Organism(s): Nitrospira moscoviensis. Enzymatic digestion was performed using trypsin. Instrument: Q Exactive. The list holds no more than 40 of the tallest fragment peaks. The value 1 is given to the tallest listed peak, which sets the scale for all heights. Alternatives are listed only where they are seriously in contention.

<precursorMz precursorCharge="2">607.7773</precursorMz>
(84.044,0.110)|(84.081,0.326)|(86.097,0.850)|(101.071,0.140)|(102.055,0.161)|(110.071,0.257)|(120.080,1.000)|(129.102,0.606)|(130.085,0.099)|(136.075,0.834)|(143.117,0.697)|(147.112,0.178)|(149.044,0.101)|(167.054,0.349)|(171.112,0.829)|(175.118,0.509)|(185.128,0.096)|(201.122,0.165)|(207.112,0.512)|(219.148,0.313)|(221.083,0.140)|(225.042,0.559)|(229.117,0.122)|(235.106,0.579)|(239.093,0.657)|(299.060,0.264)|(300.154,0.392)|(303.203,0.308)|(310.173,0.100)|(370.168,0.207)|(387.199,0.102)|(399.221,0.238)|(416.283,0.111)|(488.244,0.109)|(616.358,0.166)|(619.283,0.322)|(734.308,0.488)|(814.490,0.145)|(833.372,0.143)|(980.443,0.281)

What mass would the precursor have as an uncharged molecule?
Computed: 1213.540 Da. Method: (m/z − 1.00728) × 2.

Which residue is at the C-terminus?
R, arginine.

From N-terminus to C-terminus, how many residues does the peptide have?
Length: 10 residues.

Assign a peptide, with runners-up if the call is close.
YAFVDMTPDR
Assignment confidence: very high, 99%
Lower-ranked matches: none in contention

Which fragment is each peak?
imm(F) (120.080); imm(Y) (136.075); b2 (235.106); a2 (207.112); y1 (175.118); y6 (734.308); y5 (619.283); y8 (980.443); y3-NH3 (370.168); y7 (833.372); y4 (488.244); y3 (387.199)

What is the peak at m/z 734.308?
Ion: y6. m/z: 734.308. Corresponds to the last 6 residues (DMTPDR), charge 1+.

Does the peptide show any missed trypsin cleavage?
Zero.

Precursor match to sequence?
The error is -3.1 ppm relative to the theoretical m/z of 607.7792.

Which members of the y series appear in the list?
y1, y3, y4, y5, y6, y7 and y8.